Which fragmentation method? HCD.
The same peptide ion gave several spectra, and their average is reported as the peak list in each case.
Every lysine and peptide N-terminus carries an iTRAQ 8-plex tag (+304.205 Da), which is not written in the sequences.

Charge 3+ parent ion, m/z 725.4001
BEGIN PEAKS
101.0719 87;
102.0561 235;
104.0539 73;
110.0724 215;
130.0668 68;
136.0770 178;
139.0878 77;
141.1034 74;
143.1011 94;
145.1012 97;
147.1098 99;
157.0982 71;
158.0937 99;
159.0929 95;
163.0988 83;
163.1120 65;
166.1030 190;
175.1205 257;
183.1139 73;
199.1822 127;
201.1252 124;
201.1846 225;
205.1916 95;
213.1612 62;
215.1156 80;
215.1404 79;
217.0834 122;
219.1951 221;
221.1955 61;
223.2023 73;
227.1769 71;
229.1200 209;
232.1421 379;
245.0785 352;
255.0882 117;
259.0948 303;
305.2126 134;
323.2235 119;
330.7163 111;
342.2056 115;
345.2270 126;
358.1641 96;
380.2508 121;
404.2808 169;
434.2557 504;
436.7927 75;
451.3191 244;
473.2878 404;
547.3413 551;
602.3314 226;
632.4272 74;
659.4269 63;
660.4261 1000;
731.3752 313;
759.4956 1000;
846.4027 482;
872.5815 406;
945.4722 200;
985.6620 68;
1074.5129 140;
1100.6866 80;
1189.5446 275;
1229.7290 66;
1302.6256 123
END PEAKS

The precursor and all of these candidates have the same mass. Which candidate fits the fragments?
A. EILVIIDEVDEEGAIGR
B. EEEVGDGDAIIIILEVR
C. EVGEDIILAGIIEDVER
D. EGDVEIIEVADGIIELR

Choice A (EILVIIDEVDEEGAIGR). The matched b and y ions number 19 for A, 2 for B, 2 for C and 2 for D.

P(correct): 99%
Annotated peaks: y1 at 175.1205 | y2 at 232.1421 | y3 at 345.2270 | y5 at 473.2878 | y6 at 602.3314 | y7 at 731.3752 | y8 at 846.4027 | y9 at 945.4722 | y10 at 1074.5129 | y11 at 1189.5446 | y12 at 1302.6256 | b1 at 434.2557 | b2 at 547.3413 | b3 at 660.4261 | b4 at 759.4956 | b5 at 872.5815 | b6 at 985.6620 | b7 at 1100.6866 | b8 at 1229.7290 | y1-NH3 at 158.0937 | y2-NH3 at 215.1156 | a3 at 632.4272 | int IL-CO at 199.1822 | int ID-CO at 201.1252 | int LV at 213.1612 | int DE-CO at 217.0834 | int IL at 227.1769 | int ID at 229.1200 | int DE at 245.0785 | int EE at 259.0948 | int IID at 342.2056 | int IDE at 358.1641 | E immonium at 102.0561 | tag ion at 305.2126